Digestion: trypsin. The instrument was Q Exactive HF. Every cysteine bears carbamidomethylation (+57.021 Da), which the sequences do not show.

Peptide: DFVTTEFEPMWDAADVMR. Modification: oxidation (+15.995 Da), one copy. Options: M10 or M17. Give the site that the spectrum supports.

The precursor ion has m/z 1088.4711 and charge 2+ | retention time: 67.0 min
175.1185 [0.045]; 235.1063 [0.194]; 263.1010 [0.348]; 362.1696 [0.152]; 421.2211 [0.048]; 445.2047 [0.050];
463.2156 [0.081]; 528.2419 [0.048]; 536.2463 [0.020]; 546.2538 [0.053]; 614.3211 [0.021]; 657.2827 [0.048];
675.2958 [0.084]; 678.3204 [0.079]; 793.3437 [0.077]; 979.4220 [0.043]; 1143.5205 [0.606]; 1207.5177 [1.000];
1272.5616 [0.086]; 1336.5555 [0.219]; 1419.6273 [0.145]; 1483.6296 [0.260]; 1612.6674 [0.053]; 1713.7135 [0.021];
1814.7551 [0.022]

For y3 at 421.2211, y6 at 678.3204 and y7 at 793.3437, M17 gives a match and placement on M10 gives none. The site is M17, and the peptide is written DFVTTEFEPMWDAADVM[+15.9949]R.

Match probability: 99%
Assignments:
1207.5177	y10
1143.5205	y10-CH4SO
263.1010	b2
1483.6296	y12
1336.5555	y11
235.1063	a2
362.1696	b3
1419.6273	y12-CH4SO
1272.5616	y11-CH4SO
675.2958	b6-H2O
463.2156	b4
678.3204	y6
793.3437	y7
1612.6674	y13
546.2538	b5-H2O
445.2047	b4-H2O
421.2211	y3
175.1185	y1
979.4220	y8
1814.7551	y15
614.3211	y6-CH4SO
1713.7135	y14
536.2463	y4